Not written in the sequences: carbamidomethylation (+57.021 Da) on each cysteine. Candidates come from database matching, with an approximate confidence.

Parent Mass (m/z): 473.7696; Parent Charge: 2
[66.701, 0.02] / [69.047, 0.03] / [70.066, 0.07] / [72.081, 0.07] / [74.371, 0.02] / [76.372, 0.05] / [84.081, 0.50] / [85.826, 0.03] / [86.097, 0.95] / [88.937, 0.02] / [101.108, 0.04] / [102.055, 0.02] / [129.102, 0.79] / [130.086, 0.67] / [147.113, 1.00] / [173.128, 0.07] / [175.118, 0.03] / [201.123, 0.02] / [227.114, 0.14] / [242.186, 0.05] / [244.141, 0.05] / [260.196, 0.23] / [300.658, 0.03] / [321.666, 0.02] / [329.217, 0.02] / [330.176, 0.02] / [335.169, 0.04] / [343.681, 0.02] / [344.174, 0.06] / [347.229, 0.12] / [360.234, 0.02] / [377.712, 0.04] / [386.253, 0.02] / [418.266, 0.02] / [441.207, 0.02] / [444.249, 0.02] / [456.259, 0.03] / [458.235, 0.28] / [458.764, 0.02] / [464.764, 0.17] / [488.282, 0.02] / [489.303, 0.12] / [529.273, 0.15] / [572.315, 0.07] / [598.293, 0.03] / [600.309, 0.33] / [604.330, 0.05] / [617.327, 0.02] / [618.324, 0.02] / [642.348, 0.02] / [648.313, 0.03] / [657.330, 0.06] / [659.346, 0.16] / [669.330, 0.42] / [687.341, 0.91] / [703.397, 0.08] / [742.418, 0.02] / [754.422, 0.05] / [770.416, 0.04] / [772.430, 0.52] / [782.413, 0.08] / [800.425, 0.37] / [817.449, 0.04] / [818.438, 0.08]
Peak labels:
147.11: y1 +K
260.20: y2 +L
347.23: y3 +S
418.27: y4 +A
489.30: y5 +A
604.33: y6 +D
703.40: y7 +V
244.14: b2 +SR
458.24: b4 +VD
529.27: b5 +A
600.31: b6 +A
300.66: b6^2
687.34: b7 +S
344.17: b7^2
800.43: b8 +L
129.10: y1-H2O
130.09: y1-NH3
242.19: y2-H2O
329.22: y3-H2O
201.12: y4-NH3^2
227.11: b2-NH3
441.21: b4-NH3
669.33: b7-H2O
335.17: b7-H2O^2
782.41: b8-H2O
572.32: a6
659.35: a7
772.43: a8
464.76: precursor-H2O^2
72.08: imm V
84.08: imm K-NH3
86.10: imm L/I
101.11: imm K
Putative peptide: SRVDAASLK, probability 99%
PTMs: none | Chemical formula: C39H71N13O14 | Theoretical neutral mass: 945.5243 Da | Precursor error: +0.3 ppm | Backbone bonds with an ion: 7 of 8 | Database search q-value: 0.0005 | Measured neutral mass: 945.525 Da | Peptide ends: one end was not made by the enzyme | Order not shown by the fragments: S1-R2

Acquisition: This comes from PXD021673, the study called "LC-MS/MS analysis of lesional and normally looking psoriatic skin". The analysed material came from Homo sapiens. Sample details: material: healthy skin; clinical group: healthy volunteer. Cleaved with trypsin. Fragmentation was carried out by HCD, with Q Exactive as the instrument.